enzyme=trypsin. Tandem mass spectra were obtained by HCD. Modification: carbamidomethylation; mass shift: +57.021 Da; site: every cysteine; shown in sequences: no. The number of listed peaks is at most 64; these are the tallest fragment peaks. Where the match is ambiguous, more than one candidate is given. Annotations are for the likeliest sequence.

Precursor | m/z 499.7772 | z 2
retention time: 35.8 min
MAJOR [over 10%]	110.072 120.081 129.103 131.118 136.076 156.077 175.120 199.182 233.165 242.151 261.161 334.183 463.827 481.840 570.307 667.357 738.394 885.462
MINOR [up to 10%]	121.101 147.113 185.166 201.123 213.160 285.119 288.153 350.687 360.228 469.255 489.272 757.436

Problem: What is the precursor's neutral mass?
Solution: 997.540 Da; that is (m/z − 1.00728) times 2.

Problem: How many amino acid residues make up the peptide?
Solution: Residue count: 8.

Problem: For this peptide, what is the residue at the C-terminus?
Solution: Arginine, symbol R.

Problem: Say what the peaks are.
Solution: [(175.120, "y1"), (469.255, "y3"), (570.307, "y4"), (667.357, "y5"), (334.183, "y5^2+"), (738.394, "y6"), (885.462, "y7"), (261.161, "b2"), (233.165, "a2"), (120.081, "imm. F")]

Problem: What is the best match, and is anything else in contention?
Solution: IFAPTFFR (confidence 99%)

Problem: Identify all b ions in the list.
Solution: b2.

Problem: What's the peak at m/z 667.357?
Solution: The ion y5 gives the peak at m/z 667.357; it corresponds to the last 5 residues (PTFFR), charge 1+.